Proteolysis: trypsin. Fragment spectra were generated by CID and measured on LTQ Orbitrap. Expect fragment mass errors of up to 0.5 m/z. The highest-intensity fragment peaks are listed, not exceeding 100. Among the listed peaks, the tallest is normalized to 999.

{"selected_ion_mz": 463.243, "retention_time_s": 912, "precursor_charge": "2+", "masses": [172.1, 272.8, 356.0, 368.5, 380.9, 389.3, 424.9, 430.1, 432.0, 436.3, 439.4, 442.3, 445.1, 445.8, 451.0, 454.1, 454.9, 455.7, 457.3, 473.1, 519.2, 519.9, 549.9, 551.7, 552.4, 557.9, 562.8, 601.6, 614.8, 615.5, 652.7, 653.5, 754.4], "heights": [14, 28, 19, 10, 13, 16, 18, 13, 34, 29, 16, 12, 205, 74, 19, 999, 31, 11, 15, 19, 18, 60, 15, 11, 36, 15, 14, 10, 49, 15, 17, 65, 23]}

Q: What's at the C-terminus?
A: R = arginine.

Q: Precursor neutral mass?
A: 924.471 Da = 2 × (m/z − 1.00728).

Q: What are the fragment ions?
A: {"454.1": "precursor-H2O++", "552.4": "y4+", "653.5": "y5+", "754.4": "y6+"}

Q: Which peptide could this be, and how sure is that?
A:
- NGTTYTIR [confident, 98%]

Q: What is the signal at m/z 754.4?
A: At m/z 754.4 the ion is y6+, which denotes the last 6 residues (TTYTIR), charge 1+.

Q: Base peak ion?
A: The peak at m/z 454.1 belongs to precursor-H2O++, i.e. the whole peptide after loss of water.